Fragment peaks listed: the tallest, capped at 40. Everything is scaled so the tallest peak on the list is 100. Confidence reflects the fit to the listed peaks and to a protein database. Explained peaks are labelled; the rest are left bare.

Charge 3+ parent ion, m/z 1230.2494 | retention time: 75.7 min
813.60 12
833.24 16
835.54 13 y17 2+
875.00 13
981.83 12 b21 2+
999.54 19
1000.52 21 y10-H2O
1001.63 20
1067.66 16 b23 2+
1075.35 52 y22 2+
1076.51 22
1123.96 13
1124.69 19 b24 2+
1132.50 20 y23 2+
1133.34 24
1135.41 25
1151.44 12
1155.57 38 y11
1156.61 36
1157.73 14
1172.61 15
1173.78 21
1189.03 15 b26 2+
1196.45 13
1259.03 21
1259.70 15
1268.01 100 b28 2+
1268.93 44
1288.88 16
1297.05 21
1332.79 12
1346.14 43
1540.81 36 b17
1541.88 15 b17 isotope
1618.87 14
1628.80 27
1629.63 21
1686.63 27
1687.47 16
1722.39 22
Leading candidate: GYQGPPGPPGPPGIPGNHGNNGNNGATGHEGAKGEKGDK (confidence 0.60)
Precursor neutral mass: 3687.726 Da

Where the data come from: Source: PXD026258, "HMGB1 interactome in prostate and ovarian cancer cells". Organism of origin: Homo sapiens. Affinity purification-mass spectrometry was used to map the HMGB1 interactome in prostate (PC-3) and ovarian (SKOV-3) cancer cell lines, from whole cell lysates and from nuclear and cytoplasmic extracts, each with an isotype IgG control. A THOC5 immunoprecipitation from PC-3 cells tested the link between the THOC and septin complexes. The sample: material: cancer cells. The protease used was trypsin. Tandem mass spectra were obtained on LTQ Orbitrap Velos by means of CID fragmentation. Expect fragment mass errors of up to 0.5 m/z.